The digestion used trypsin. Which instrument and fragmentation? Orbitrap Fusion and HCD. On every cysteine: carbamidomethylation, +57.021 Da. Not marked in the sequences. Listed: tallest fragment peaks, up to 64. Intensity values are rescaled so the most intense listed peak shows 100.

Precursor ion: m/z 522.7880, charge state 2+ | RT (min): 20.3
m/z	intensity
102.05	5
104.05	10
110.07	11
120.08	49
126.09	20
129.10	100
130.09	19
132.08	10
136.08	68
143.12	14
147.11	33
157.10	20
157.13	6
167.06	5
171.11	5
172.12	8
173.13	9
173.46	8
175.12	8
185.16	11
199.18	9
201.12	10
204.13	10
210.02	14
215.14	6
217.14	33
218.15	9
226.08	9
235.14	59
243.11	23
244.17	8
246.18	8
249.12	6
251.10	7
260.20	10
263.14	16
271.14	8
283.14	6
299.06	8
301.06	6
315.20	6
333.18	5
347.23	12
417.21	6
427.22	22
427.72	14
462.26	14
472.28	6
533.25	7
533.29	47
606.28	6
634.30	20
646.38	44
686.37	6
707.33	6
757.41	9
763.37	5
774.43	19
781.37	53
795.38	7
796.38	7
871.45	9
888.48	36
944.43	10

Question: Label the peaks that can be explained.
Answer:
129.10	a2
130.09	y1-17
147.11	y1
157.10	b2
173.13	internal-TV-28
201.12	internal-TV
243.11	internal-NQ
246.18	y2
271.14	b3
347.23	y3
462.26	y4
533.29	y5
646.38	y6
757.41	y7-17
774.43	y7
871.45	y8-17
888.48	y8

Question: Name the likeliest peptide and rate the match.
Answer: GVNQLADTVK (almost certain)
Likely co-fragmented peptide: VYFTAEDAK/2 at m/z 522.26, with y2 218.15, b2 263.14, y3 333.18, y5 533.25, y6 634.30, y7 781.37, y8 944.43